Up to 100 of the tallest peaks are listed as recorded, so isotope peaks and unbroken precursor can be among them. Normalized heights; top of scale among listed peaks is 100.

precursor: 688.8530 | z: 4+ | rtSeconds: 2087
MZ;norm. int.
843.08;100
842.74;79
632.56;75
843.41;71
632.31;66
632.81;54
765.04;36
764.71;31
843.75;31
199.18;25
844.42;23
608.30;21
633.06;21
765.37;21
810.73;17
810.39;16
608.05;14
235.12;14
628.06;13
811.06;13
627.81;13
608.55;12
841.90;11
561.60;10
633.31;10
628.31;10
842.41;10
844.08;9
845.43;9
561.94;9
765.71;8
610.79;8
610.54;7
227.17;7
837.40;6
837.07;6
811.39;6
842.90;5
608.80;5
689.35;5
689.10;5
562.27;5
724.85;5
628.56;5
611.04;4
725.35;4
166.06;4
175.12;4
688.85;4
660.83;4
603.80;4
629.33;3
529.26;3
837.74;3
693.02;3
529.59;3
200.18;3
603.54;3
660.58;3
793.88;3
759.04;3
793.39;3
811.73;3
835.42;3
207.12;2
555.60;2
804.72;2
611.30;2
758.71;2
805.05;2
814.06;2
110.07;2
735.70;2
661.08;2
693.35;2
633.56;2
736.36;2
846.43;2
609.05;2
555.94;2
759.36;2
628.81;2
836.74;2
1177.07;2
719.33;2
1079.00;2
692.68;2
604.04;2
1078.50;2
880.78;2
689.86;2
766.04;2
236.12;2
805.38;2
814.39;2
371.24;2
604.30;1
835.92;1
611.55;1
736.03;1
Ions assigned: 175.12 (y(1) +R) | 371.24 (y(3) +PV) | 629.33 (y(6) +GSN) | 835.42 (y(15)^2+) | 692.68 (y(18)^3+ +YSR) | 735.70 (y(19)^3+ +E) | 764.71 (y(20)^3+ +S) | 810.39 (y(21)^3+ +H) | 608.05 (y(21)^4+) | 842.74 (y(22)^3+ +P) | 632.31 (y(22)^4+) | 660.58 (y(23)^4+ +L) | 227.17 (b(2) +LL) | 199.18 (a(2)) | 688.85 (p^4+) | 110.07 (immonium H) | 200.18 (a(2) isotope) | 608.30 (y(21)^4+ isotope) | 608.55 (y(21)^4+ 2nd isotope) | 608.80 (y(21)^4+ 3rd isotope) | 632.56 (y(22)^4+ isotope) | 632.81 (y(22)^4+ 2nd isotope) | 633.06 (y(22)^4+ 3rd isotope) | 660.83 (y(23)^4+ isotope) | 661.08 (y(23)^4+ 2nd isotope) | 689.10 (p^4+ isotope) | 689.35 (p^4+ 2nd isotope) | 693.02 (y(18)^3+ isotope) | 693.35 (y(18)^3+ 2nd isotope) | 736.03 (y(19)^3+ isotope) | 736.36 (y(19)^3+ 2nd isotope) | 765.04 (y(20)^3+ isotope) | 765.37 (y(20)^3+ 2nd isotope) | 765.71 (y(20)^3+ 3rd isotope) | 810.73 (y(21)^3+ isotope) | 811.06 (y(21)^3+ 2nd isotope) | 811.39 (y(21)^3+ 3rd isotope) | 835.92 (y(15)^2+ isotope) | 843.08 (y(22)^3+ isotope) | 843.41 (y(22)^3+ 2nd isotope) | 843.75 (y(22)^3+ 3rd isotope)
Ranked matches:
1) LLPHSEYSRPNRVPFN[Deamidated]SQGSNPVR	80%
2) LLPHSEYSRPN[Deamidated]RVPFNSQGSNPVR	10%
Localization is not certain.
Taxon: Homo sapiens | Precursor neutral mass: 2751.383 Da

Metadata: The analysed material came from Homo sapiens. Proteolysis was carried out with trypsin. Fragmentation used: HCD.